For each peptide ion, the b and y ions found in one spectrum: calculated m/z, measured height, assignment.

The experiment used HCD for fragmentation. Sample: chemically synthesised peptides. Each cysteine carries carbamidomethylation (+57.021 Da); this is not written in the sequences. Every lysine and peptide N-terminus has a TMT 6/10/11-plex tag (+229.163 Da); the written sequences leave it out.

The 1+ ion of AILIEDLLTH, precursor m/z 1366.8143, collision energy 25
414.291 4 b2
483.293 3 y4
527.375 13 b3
598.320 4 y5
640.460 18 b4
727.362 7 y6
769.502 22 b5
840.446 5 y7
884.529 59 b6
953.530 6 y8
997.613 64 b7
1066.614 3 y9
1110.697 100 b8
1211.745 86 b9

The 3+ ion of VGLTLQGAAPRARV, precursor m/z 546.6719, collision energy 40
274.187 3 y2
299.693 5 y5^2
329.239 18 b1
335.211 2 y6^2
345.224 7 y3
370.730 2 y7^2
386.260 23 b2
399.241 4 y8^2
463.270 4 y9^2
499.344 54 b3
519.812 4 y10^2
570.336 8 y11^2
598.378 6 y5
600.392 100 b4
626.878 3 y12^2
647.396 5 b11^2
655.389 31 y13^2
669.415 6 y6
682.914 6 b12^2
713.476 29 b5
740.453 11 y7
797.474 10 y8
841.534 4 b6
898.556 6 b7
925.533 5 y9
969.593 2 b8
1038.617 2 y10
1040.630 2 b9
1139.664 2 y11

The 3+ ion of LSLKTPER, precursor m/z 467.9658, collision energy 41
175.119 100 y1
304.162 2 y2
343.254 21 b1
401.214 19 y3
430.286 30 b2
450.818 56 b4^2
486.806 3 y6^2
501.342 33 b5^2
502.262 10 y4
530.322 19 y7^2
543.370 13 b3
614.389 23 b7^2
859.520 4 y5
972.604 2 y6
1059.636 5 y7

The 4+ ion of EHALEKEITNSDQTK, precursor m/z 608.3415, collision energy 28
239.165 4 y2^2
248.639 44 b2^2
284.158 39 b3^2
340.700 15 b4^2
359.213 22 b1
376.276 90 y1
389.569 39 b6^3
405.221 19 b5^2
432.583 85 b7^3
470.278 12 b8^3
477.323 98 y2
496.272 46 b2
503.961 3 b9^3
541.975 3 b10^3
567.309 40 b3
568.311 14 y8^2
583.850 22 b6^2
605.382 42 y3
609.328 100 b12^3
648.372 73 b7^2
680.393 10 b4
704.914 28 b8^2
720.409 18 y4
755.438 11 b9^2
807.441 11 y5
809.435 9 b5
812.459 20 b10^2
855.975 3 b11^2
913.488 16 b12^2
921.484 8 y6
1022.532 6 y7

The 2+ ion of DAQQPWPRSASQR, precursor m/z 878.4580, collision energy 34
175.119 11 y1
303.178 1 y2
345.197 8 b1
416.234 3 b2
461.247 1 y4
544.293 5 b3
548.279 3 y5
670.845 2 y11^2
672.351 11 b4
706.363 100 y12^2
769.404 2 b5
791.402 5 b12^2
801.433 3 y7
955.484 4 b6
1084.565 3 y9
1581.797 1 b12

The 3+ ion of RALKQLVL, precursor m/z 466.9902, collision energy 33
132.102 33 y1
193.639 8 b1^2
229.158 6 b2^2
231.170 27 y2
386.271 4 b1
464.329 41 b4^2
507.350 16 y7^2
528.358 59 b5^2
570.393 6 b3
584.900 100 b6^2
634.434 35 b7^2

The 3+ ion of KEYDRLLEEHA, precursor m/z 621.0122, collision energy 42
227.114 100 y2
294.218 20 b1^2
356.156 10 y3
358.739 49 b2^2
440.271 10 b3^2
485.199 6 y4
497.784 71 b4^2
575.835 31 b5^2
587.428 27 b1
632.377 13 b6^2
688.919 11 b7^2
716.471 13 b2
753.440 42 b8^2
817.961 20 b9^2
867.468 11 y7
994.561 17 b4
1274.601 4 y10

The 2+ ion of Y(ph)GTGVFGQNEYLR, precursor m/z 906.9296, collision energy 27
175.119 100 y1
288.203 19 y2
451.266 66 y3
473.200 61 b1
530.221 10 b2
580.309 24 y4
631.269 23 b3
688.290 26 b4
694.352 24 y5
787.359 75 b5
822.410 12 y6
879.432 67 y7
934.427 63 b6
991.449 16 b7
1026.500 43 y8
1119.507 27 b8
1125.569 9 y9
1182.590 27 y10
1233.550 14 b9
1283.638 11 y11
1340.659 37 y12
1362.593 41 b10
1525.656 14 b11
1638.740 39 b12

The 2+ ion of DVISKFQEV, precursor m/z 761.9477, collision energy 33
118.086 1 y1
345.197 53 b1
375.187 1 y3
444.266 38 b2
501.323 29 b5^2
522.256 1 y4
557.350 33 b3
574.858 31 b6^2
638.887 71 b7^2
644.382 11 b4
703.408 100 b8^2
879.514 8 y5
966.546 25 y6
1001.640 4 b5
1079.630 17 y7
1148.708 3 b6
1178.698 16 y8